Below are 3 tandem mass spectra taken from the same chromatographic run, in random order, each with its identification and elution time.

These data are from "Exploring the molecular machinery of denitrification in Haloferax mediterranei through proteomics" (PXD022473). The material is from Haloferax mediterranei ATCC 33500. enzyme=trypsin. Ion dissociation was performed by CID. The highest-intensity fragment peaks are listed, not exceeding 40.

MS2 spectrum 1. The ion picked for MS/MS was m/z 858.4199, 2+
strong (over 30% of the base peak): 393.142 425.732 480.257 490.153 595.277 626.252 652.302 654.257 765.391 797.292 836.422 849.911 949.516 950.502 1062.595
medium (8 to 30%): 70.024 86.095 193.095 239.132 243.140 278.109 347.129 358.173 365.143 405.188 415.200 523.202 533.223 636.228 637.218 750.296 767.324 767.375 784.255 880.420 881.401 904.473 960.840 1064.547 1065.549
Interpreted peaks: 480.257 y4, 595.277 y5 +D, 652.302 y6 +G, 765.391 y7 +L, 836.422 y8 +A, 949.516 y9 +L, 1062.595 y10 +L, 393.142 b4, 654.257 b6 +NF, 767.324 b7 +L, 880.420 b8 +L, 1064.547 b10 +AL, 490.153 b5-17, 637.218 b6-17, 750.296 b7-17, 365.143 a4, 849.911 prec-17^2, 86.095 immonium L/I
Suggested sequence: GDGYNFLLALGDSFAR, 0.99
Recorded at 112.5 min

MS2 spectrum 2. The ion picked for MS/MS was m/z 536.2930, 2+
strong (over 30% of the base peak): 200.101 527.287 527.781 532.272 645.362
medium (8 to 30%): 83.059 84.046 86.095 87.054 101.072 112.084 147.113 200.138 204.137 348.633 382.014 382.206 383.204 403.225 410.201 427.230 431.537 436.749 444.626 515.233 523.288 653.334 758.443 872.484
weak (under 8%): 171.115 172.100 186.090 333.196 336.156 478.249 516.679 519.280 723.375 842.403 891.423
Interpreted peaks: 147.113 y1 +K, 204.137 y2 +G, 403.225 y4 +AQ, 532.272 y5 +E, 645.362 y6 +I, 758.443 y7 +I, 872.484 y8 +N, 436.749 y8^2, 200.101 b2 +QA, 427.230 b4 +NI, 410.201 b4-17, 523.288 b5-17, 723.375 b7-17, 101.072 a1, 527.287 prec-18^2, 527.781 prec-17^2, 86.095 immonium L/I
Suggested sequence: QANIIEAQGK, 0.99
Recorded at 25.2 min

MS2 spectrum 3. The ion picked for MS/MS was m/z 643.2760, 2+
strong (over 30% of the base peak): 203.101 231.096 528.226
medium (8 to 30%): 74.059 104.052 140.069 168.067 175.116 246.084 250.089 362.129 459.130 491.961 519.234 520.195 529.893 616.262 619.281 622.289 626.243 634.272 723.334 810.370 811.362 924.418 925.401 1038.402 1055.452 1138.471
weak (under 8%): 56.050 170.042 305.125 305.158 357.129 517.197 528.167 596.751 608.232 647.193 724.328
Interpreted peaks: 175.116 y1 +R, 622.289 y5, 723.334 y6 +T, 810.370 y7 +S, 924.418 y8 +N, 1055.452 y9 +M, 528.226 y9^2, 231.096 b2 +TE, 362.129 b3 +M, 305.158 y2-17, 1038.402 y9-17, 519.234 y9-18^2, 74.059 a1, 203.101 a2, 634.272 prec-18^2, 104.052 immonium M
Suggested sequence: TEMNSTNDAFR, 0.99
Recorded at 27.6 min